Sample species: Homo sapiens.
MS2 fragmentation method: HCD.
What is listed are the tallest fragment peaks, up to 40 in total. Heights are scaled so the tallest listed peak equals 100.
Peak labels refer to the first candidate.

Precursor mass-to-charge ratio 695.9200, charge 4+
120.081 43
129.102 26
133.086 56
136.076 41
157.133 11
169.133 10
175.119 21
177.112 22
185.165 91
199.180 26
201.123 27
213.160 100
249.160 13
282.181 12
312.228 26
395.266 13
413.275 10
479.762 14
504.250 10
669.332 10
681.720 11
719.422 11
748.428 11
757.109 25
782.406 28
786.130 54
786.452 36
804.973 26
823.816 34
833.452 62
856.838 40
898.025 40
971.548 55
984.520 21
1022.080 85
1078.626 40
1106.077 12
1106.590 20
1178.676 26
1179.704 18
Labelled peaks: immonium F = 120.081, y1 = 175.119, a2 = 185.165, internal LS = 201.123, b2 = 213.160, b3 = 312.228, internal LVLS = 413.275, y17 3+ = 681.720, y18 3+ = 719.422, y12 2+ = 748.428, y19 3+ = 757.109, y20 3+ = 786.130, y13 2+ = 804.973, y21 3+ = 823.816, y7 = 833.452, y22 3+ = 856.838, y15 2+ = 898.025, y16 2+ = 971.548, y17 2+ = 1022.080, y18 2+ = 1078.626, y20 2+ = 1178.676
Interpretation: VLVLSLITFSVLRIHQKPEFVSVR
Conf.: almost certain, 99%
Calculated mass: 2779.6476 Da
Intensity explained: 68%
Cleavages seen: 12 of 23
Protein match: Beta-1,3-galactosyl-O-glycosyl-glycoprotein beta-1,6-N-acetylglucosaminyltransferase (GCNT1, Q02742)
Location: 21-44
Taxon: Homo sapiens